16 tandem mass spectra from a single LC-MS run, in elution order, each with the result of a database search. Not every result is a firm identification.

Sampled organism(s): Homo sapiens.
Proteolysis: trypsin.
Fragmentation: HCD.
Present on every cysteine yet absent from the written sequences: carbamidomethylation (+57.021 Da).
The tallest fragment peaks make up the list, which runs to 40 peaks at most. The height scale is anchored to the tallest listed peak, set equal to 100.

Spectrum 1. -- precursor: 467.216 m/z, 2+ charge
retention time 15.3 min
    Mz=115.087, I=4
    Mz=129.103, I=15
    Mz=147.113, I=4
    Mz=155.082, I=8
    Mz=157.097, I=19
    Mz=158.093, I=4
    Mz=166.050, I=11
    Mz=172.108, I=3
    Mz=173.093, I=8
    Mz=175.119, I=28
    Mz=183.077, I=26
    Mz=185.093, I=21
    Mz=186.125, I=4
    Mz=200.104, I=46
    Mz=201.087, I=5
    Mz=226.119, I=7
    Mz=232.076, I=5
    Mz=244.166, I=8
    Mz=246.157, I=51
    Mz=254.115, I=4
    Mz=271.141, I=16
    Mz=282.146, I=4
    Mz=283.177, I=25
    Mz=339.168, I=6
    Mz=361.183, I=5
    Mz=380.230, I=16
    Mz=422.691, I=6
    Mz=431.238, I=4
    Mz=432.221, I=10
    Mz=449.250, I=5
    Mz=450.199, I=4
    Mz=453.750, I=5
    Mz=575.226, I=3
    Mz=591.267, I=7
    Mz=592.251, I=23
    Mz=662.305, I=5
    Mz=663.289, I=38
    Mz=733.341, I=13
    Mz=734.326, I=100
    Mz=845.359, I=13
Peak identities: 158.093 = y1-NH3, 172.108 = a2, 175.119 = y1, 183.077 = b2-NH3, 200.104 = b2, 232.076 = internal-AC, 246.157 = y2, 254.115 = b3-NH3, 271.141 = b3, 361.183 = y3, 432.221 = y4, 575.226 = y5-NH3, 592.251 = y5, 663.289 = y6, 734.326 = y7, 845.359 = y8-NH3
Peptide matches:
1) AQAACAN(deam)AR (confidence 99%)

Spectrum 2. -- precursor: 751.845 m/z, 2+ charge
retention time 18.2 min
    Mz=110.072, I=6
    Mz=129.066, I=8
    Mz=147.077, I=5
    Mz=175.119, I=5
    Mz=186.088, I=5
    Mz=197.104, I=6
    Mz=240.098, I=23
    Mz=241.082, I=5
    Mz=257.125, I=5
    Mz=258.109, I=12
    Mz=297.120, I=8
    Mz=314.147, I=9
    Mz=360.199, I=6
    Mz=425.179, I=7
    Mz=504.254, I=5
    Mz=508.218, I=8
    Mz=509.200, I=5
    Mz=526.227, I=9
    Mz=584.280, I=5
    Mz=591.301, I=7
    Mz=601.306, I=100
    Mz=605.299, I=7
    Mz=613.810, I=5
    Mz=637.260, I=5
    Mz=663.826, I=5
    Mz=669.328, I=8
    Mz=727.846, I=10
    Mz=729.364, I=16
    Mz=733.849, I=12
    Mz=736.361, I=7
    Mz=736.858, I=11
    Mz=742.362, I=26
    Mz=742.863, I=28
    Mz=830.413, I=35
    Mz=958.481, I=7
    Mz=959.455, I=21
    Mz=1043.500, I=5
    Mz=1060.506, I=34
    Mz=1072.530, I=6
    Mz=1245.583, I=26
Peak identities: 175.119 = y1, 186.088 = internal-QG, 240.098 = b2-H2O, 241.082 = b2-NH3, 258.109 = b2, 297.120 = b3-H2O, 314.147 = internal-QGQ, 360.199 = y3, 425.179 = b4-H2O, 504.254 = y5, 526.227 = b5-H2O, 584.280 = y6-NH3, 601.306 = y6, 729.364 = y7, 830.413 = y8, 959.455 = y9, 1060.506 = y10, 1245.583 = y12
Peptide matches:
1) EQGQTQ(deam)TQPGSGQR (confidence 99%)

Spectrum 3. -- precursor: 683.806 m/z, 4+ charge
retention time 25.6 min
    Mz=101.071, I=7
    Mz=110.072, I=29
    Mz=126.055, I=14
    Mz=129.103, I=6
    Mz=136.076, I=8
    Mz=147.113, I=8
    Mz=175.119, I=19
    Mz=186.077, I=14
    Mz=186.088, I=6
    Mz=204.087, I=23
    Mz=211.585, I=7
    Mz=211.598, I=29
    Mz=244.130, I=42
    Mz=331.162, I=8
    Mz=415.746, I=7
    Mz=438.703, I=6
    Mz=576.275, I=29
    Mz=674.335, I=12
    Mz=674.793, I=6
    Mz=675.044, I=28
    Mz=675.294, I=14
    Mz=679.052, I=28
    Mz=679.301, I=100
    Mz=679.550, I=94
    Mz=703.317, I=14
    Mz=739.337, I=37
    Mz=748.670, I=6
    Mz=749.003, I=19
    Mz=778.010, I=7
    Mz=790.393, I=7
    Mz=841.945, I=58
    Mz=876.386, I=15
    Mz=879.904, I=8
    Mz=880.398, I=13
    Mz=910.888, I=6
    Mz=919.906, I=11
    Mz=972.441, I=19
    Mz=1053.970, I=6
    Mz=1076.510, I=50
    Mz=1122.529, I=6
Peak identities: 101.071 = a1, 110.072 = imm. H, 136.076 = imm. Y, 175.119 = y1, 186.088 = b2, 438.703 = y7++, 576.275 = y5, 679.052 = precursor-H2O++++, 679.301 = precursor-NH3++++, 679.550 = precursor-NH3++++ M+1, 739.337 = y6, 748.670 = y19+++, 749.003 = y19+++ M+1, 879.904 = y15++, 880.398 = y15++ M+1, 972.441 = y17++, 1053.970 = y18++
Peptide matches:
1) QGQSSHYGQPDRQGQNSHYGQTDR selected as M+1 (confidence 90%)

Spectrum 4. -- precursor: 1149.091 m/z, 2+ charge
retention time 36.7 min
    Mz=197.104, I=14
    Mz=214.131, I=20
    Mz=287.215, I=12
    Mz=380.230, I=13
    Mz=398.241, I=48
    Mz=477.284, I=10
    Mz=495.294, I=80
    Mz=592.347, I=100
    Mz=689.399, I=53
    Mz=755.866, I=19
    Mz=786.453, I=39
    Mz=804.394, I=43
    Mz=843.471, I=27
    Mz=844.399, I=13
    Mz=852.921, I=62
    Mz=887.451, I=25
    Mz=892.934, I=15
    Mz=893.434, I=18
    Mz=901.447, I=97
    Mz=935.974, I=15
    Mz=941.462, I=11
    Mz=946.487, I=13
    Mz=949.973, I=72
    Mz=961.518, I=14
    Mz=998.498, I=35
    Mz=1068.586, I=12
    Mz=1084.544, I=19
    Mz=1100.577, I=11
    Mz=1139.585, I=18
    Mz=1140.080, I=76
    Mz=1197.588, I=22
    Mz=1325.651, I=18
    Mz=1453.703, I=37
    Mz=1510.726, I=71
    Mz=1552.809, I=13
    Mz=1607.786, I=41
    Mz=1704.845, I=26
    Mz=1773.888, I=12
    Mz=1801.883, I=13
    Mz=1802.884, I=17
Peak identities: 197.104 = b2-NH3, 214.131 = b2, 380.230 = y4-H2O, 398.241 = y4, 495.294 = y5, 592.347 = y6, 689.399 = y7, 755.866 = b15++, 786.453 = y8, 804.394 = b16++, 843.471 = y9, 852.921 = b17++, 892.934 = b18-NH3++, 893.434 = b18-NH3++ M+1, 901.447 = b18++, 941.462 = b19-NH3++, 946.487 = b9, 949.973 = b19++, 998.498 = b20++, 1139.585 = precursor-H2O++, 1140.080 = precursor-NH3++, 1197.588 = b12, 1325.651 = b13, 1453.703 = b14, 1510.726 = b15, 1607.786 = b16, 1704.845 = b17, 1773.888 = a18, 1801.883 = b18, 1802.884 = b18 M+1
Peptide matches:
1) GRPQGPPQQGGHQQGPPPPPPGK selected as M+1 (confidence 90%)

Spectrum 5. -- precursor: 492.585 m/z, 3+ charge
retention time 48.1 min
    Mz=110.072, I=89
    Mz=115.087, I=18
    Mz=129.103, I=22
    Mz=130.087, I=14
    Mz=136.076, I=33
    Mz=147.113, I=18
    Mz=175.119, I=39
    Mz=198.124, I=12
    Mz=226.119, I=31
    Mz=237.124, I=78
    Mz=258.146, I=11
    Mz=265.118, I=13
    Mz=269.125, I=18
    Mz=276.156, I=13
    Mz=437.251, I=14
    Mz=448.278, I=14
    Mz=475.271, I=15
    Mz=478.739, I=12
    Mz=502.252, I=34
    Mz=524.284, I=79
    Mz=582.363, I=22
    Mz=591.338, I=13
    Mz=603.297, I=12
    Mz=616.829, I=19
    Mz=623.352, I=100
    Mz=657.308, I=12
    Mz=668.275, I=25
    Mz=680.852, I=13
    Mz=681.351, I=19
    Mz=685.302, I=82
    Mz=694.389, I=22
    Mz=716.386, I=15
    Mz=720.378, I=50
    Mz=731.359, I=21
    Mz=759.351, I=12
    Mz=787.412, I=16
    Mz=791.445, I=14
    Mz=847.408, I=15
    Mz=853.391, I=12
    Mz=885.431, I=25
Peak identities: 136.076 = imm. Y, 175.119 = y1, 258.146 = internal-AVS, 269.125 = internal-GNP, 437.251 = y3, 524.284 = y4, 616.829 = y11++, 623.352 = y5, 657.308 = a6, 668.275 = b6-NH3, 681.351 = y12++, 685.302 = b6, 694.389 = y6, 791.445 = y7, 853.391 = b8
Peptide matches:
1) NQ(deam)NRGNPAVSYVR (confidence 65%)
2) N(deam)QNRGNPAVSYVR (confidence 30%)
Same sequence; the site is what is uncertain.

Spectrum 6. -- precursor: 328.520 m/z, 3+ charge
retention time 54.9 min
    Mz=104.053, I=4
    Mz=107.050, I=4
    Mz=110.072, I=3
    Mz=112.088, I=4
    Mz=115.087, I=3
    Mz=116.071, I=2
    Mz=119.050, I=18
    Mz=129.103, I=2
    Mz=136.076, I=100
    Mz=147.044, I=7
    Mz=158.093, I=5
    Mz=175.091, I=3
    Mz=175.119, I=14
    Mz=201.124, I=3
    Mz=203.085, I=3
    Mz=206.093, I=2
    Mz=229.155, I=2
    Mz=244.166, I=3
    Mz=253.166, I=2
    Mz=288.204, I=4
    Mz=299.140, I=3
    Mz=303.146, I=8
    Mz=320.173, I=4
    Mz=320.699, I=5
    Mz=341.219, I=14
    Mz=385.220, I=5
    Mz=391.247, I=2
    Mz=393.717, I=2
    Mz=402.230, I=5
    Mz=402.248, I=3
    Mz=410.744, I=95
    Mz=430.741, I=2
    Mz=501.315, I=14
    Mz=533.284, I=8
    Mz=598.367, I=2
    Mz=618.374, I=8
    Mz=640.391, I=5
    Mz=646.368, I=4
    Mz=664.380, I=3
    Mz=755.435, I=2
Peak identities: 112.088 = imm. R-NH3, 136.076 = imm. Y, 158.093 = y1-NH3, 175.119 = y1, 288.204 = y2, 299.140 = a2, 320.173 = internal-YR, 320.699 = y5-NH3++, 385.220 = y3-NH3, 402.230 = y6-NH3++, 402.248 = y3, 410.744 = y6++, 501.315 = y4, 533.284 = internal-YRVN, 640.391 = y5-NH3
Peptide matches:
1) YYRVNLR (confidence 99%)

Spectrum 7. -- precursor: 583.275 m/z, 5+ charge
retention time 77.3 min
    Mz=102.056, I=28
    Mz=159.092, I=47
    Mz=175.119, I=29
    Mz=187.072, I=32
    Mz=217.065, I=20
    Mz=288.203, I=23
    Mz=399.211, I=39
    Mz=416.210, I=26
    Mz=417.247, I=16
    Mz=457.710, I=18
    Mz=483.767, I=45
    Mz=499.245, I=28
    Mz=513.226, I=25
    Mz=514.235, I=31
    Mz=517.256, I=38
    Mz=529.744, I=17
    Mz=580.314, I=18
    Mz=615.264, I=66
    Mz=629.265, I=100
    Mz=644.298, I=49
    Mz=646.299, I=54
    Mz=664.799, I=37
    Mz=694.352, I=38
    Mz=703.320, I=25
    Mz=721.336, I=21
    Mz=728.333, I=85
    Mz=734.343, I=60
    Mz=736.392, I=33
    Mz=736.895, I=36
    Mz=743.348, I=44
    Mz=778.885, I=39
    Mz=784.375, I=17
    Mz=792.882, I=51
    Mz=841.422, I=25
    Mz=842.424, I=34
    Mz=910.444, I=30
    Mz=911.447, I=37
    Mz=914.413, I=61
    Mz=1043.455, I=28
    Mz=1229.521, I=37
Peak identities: 102.056 = imm. E, 159.092 = imm. W, 175.119 = y1, 187.072 = internal-EG, 399.211 = y3, 416.210 = b3, 457.710 = y7++, 499.245 = b4-H2O, 513.226 = y8-H2O++, 514.235 = y4, 517.256 = b4, 615.264 = y10++, 629.265 = y5, 644.298 = b11++, 646.299 = b5, 664.799 = y11++, 703.320 = b6, 728.333 = y6, 734.343 = b13-H2O++, 743.348 = b13++, 784.375 = b14-NH3++, 792.882 = b14++, 842.424 = b15++, 914.413 = y7, 1043.455 = y8, 1229.521 = y10
Peptide matches:
1) RCVTEGQGDRQPTVVGEEWVDDHSR (confidence 99%)

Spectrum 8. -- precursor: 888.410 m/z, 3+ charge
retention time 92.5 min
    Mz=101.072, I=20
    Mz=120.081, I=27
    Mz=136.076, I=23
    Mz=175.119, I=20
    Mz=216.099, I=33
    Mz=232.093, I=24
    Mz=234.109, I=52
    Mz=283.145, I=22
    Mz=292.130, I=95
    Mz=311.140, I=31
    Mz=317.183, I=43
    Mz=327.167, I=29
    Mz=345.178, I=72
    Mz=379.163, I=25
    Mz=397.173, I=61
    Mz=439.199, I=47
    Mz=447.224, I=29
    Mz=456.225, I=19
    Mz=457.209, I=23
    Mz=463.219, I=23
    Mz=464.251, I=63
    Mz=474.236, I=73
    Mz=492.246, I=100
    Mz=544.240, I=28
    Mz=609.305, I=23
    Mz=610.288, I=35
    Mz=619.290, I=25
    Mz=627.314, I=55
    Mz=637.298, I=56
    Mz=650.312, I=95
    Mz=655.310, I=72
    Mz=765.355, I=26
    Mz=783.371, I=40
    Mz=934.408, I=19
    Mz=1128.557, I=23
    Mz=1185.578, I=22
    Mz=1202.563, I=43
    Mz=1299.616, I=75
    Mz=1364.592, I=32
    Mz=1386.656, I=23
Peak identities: 101.072 = imm. Q, 136.076 = imm. Y, 175.119 = y1, 650.312 = y10++, 934.408 = b8, 1202.563 = y9, 1299.616 = y10, 1364.592 = b12, 1386.656 = y11
Peptide matches:
1) MRGLMCANSQQSPPLCHDYELR (confidence 60%)

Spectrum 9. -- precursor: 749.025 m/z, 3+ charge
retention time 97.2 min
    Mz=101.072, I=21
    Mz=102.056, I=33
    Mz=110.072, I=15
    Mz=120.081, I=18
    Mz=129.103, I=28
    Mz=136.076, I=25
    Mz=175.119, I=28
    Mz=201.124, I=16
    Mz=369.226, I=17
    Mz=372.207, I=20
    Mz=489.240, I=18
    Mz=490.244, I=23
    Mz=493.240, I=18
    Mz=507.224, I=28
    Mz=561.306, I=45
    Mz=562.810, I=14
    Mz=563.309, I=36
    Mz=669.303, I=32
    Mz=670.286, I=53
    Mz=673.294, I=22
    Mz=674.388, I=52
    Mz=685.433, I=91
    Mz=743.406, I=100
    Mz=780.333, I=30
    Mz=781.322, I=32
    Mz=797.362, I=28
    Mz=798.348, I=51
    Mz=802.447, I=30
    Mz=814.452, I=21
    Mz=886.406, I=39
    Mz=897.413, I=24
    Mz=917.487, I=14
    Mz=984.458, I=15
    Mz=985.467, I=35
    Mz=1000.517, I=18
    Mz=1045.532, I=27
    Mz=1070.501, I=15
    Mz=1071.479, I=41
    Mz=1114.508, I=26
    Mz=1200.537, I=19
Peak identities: 101.072 = imm. Q, 102.056 = imm. E, 120.081 = imm. F, 129.103 = y1-H2O, 136.076 = imm. Y, 201.124 = y2-NH3, 507.224 = y4, 561.306 = b5, 670.286 = y5, 674.388 = b6, 781.322 = y6-NH3, 798.348 = y6, 802.447 = b7, 897.413 = y7, 1045.532 = b9, 1071.479 = y9
Peptide matches:
1) KGDFLLQNEESSVQYCQ(deam)AK (confidence 99%)

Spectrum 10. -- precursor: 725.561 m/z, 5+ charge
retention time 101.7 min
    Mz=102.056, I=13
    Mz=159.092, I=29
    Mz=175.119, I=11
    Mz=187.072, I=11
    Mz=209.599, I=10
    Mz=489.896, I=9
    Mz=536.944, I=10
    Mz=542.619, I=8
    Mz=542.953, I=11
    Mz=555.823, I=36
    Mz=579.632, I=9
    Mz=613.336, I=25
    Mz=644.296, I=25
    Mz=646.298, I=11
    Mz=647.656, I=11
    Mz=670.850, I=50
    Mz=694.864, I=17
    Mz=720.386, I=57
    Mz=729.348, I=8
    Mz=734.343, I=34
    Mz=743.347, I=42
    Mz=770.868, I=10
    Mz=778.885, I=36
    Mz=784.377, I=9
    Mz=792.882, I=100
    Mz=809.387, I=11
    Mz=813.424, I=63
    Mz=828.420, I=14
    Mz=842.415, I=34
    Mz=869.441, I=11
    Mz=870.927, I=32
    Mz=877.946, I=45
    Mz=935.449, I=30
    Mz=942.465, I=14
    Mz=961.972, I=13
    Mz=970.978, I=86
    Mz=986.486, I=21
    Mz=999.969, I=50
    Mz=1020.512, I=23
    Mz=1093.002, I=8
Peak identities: 102.056 = imm. E, 159.092 = imm. W, 175.119 = y1, 187.072 = internal-EG, 542.619 = y13+++, 542.953 = y13+++ M+1, 555.823 = y9++, 613.336 = y10++, 644.296 = b11++, 646.298 = b5, 647.656 = y16+++, 670.850 = y11++, 720.386 = y12++, 734.343 = b13-H2O++, 743.347 = b13++, 792.882 = b14++, 813.424 = y13++, 842.415 = b15++, 870.927 = b16++, 877.946 = y14++, 935.449 = b17++, 942.465 = y15++, 961.972 = y16-H2O++, 970.978 = y16++, 999.969 = b18++, 1020.512 = y17++, 1093.002 = b19++
Peptide matches:
1) RCVTEGQGDRQPTVVGEEWVDDHSRETVILR (confidence 90%)

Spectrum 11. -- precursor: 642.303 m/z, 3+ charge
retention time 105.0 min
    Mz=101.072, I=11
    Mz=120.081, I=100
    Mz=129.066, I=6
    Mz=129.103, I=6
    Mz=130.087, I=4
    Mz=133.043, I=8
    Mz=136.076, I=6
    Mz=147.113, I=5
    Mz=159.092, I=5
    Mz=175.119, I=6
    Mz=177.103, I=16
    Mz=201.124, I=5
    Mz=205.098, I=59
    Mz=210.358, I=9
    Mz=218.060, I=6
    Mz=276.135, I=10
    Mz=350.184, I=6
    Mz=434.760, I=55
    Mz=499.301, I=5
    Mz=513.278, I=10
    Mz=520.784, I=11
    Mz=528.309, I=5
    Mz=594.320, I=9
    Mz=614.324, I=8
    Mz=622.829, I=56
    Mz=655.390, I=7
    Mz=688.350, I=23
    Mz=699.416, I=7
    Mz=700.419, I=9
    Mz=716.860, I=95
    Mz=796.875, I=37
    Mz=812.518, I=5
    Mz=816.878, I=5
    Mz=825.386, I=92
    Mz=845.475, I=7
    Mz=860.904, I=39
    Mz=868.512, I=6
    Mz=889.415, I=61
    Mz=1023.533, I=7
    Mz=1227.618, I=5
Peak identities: 101.072 = internal-GA-CO, 120.081 = imm. F, 129.066 = internal-GA, 133.043 = imm. C(cam), 175.119 = y1, 177.103 = a2, 205.098 = b2, 218.060 = internal-GC, 276.135 = b3, 434.760 = y9++, 499.301 = y5, 520.784 = y11++, 594.320 = y12++, 622.829 = y13++, 655.390 = y7, 688.350 = y14++, 716.860 = y15++, 796.875 = y16++, 816.878 = y17-NH3++, 825.386 = y17++, 860.904 = y18++, 868.512 = y9, 889.415 = y19++, 1023.533 = y11-NH3, 1227.618 = y13-NH3
Peptide matches:
1) FGAGCGMGFGDGRGVGLGPR (confidence 99%)

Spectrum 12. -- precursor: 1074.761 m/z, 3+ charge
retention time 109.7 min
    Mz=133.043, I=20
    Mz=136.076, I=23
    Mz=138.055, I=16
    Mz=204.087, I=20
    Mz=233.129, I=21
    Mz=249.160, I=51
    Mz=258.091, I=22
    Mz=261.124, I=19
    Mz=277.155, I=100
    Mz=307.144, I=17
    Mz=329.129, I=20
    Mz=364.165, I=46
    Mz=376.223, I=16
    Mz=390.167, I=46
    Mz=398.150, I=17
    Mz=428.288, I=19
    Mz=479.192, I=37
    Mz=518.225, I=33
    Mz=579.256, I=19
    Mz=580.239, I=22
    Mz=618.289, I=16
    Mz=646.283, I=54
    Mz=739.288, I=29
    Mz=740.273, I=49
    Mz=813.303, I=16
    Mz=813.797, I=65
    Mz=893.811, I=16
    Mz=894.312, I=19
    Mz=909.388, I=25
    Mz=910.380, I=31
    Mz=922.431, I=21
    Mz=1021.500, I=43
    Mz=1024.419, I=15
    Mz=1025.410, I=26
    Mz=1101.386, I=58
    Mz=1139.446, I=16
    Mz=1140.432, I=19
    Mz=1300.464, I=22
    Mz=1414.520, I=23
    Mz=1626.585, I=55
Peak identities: 133.043 = imm. C(cam), 136.076 = imm. Y, 233.129 = internal-PY-CO, 249.160 = a2, 258.091 = internal-PC, 261.124 = internal-PY, 277.155 = b2, 307.144 = y2, 329.129 = internal-APC, 364.165 = y3, 376.223 = b3, 390.167 = internal-PYE, 479.192 = y4, 518.225 = internal-PYEQ, 580.239 = y5, 646.283 = internal-PYEQGA, 740.273 = y6, 813.797 = y14++, 893.811 = y15++, 894.312 = y15++ M+1, 910.380 = y8, 1021.500 = b9, 1025.410 = y9, 1101.386 = y19++, 1140.432 = y10, 1300.464 = y11, 1626.585 = y14
Peptide matches:
1) LYVPYEQGAPCASCPDNCDDGLCTN(deam)GCK (confidence 99%)

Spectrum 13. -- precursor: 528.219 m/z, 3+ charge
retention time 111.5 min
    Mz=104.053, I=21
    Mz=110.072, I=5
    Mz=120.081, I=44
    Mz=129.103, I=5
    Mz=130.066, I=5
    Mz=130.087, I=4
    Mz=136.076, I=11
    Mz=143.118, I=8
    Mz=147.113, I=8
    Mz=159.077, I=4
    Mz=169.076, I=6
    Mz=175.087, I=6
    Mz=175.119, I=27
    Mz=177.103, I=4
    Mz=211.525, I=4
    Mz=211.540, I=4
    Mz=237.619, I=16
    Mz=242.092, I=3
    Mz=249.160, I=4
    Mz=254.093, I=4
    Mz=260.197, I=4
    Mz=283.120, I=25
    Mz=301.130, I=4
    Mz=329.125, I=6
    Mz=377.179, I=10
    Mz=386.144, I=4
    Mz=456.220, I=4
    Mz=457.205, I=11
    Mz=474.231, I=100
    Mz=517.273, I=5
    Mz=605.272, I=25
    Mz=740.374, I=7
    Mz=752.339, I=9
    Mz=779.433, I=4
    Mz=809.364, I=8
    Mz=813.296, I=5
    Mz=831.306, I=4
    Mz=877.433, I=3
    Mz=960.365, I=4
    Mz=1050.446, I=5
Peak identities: 104.053 = imm. M, 120.081 = imm. F, 175.119 = y1, 237.619 = y4++, 301.130 = internal-GWG, 377.179 = y3, 456.220 = y4-H2O, 457.205 = y4-NH3, 474.231 = y4, 605.272 = y5, 752.339 = y6, 809.364 = y7, 813.296 = b7-H2O, 831.306 = b7, 960.365 = b8-H2O
Peptide matches:
1) (carb)-N(deam)WGEGWGFMPSDR (confidence 99%)

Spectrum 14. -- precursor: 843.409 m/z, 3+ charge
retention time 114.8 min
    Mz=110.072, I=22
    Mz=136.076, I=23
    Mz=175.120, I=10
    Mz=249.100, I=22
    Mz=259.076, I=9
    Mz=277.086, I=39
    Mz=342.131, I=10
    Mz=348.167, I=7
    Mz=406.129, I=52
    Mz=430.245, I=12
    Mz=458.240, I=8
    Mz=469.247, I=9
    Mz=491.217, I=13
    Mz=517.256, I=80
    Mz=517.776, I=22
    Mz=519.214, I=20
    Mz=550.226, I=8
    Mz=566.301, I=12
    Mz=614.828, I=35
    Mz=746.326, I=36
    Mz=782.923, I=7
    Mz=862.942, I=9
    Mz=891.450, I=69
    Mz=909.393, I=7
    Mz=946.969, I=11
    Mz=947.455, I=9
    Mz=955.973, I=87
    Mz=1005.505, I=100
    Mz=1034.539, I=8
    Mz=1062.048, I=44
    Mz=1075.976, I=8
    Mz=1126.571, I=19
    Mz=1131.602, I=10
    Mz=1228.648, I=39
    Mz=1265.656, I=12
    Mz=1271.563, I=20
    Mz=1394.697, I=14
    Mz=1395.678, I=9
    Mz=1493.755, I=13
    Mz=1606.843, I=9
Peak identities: 110.072 = imm. H, 175.120 = y1, 259.076 = b2-H2O, 277.086 = b2, 342.131 = b3-CH4SO, 406.129 = b3, 491.217 = a4, 517.256 = y4, 519.214 = b4, 782.923 = y14++, 862.942 = y15++, 891.450 = y16++, 946.969 = y17-H2O++, 947.455 = y17-NH3++, 955.973 = y17++, 1005.505 = y18++, 1062.048 = y19++, 1126.571 = y20++
Peptide matches:
1) M(ox)EEIVEGCTGALHILARDPMNR (confidence 90%)

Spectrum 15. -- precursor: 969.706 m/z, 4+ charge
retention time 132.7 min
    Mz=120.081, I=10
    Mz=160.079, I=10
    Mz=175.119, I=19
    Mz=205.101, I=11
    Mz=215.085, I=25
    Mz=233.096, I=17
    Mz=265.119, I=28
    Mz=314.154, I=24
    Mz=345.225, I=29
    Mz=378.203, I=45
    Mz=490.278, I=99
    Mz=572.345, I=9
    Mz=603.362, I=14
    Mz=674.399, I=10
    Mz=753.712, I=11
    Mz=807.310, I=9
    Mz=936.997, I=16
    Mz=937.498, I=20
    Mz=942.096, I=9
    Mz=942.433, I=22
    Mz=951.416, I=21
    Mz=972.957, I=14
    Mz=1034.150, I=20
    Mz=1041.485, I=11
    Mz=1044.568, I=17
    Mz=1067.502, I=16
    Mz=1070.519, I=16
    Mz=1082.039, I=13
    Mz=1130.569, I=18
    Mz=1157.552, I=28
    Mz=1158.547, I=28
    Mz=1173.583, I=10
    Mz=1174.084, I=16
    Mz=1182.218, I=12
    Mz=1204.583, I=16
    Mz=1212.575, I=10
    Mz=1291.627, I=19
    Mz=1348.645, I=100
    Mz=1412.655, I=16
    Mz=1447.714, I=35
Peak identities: 120.081 = imm. F, 175.119 = y1, 205.101 = a2, 215.085 = b2-H2O, 233.096 = b2, 314.154 = b3-H2O, 345.225 = y3, 942.096 = y26+++, 942.433 = y26+++ M+1, 972.957 = y19++, 1034.150 = y28+++, 1041.485 = y20++, 1070.519 = y10, 1157.552 = y11, 1158.547 = y11 M+1, 1412.655 = y26++
Peptide matches:
1) MTVADGTVYIAQQMHFHWGGASSEISGSEHTVDGIR selected as M+1 (confidence 90%)

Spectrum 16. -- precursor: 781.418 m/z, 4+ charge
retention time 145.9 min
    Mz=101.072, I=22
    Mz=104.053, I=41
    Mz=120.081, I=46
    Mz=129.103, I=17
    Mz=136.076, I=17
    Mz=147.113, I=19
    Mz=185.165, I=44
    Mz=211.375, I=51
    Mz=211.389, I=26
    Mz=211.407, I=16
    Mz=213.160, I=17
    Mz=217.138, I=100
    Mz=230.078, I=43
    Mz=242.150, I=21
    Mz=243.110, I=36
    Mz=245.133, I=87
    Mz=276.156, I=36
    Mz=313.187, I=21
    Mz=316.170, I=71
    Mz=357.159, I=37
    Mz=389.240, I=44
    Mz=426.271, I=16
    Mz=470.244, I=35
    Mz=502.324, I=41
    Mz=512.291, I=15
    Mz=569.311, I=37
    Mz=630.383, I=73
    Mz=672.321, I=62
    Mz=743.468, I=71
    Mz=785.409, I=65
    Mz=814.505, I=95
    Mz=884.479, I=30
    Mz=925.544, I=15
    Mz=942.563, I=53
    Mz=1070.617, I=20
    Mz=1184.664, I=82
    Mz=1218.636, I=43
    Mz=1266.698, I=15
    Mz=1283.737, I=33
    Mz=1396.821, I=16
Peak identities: 101.072 = imm. Q, 104.053 = imm. M, 129.103 = y1-H2O, 147.113 = y1, 185.165 = internal-LV-CO, 213.160 = internal-LV, 217.138 = a2, 242.150 = internal-QL, 243.110 = internal-NQ, 245.133 = b2, 276.156 = y2, 313.187 = internal-QAI, 316.170 = b3, 357.159 = internal-PVC, 389.240 = y3, 426.271 = internal-AIQI, 470.244 = internal-PVCL, 502.324 = y4, 512.291 = b5, 569.311 = internal-PVCLV, 630.383 = y5, 672.321 = b6, 743.468 = y6, 785.409 = b7, 814.505 = y7, 884.479 = b8, 925.544 = y8-NH3, 942.563 = y8, 1070.617 = y9, 1184.664 = y10, 1266.698 = y11-NH3, 1283.737 = y11, 1396.821 = y12
Peptide matches:
1) MLAPVCLVENNNEQLLVNQQAIQILEK selected as M+1 (confidence 85%)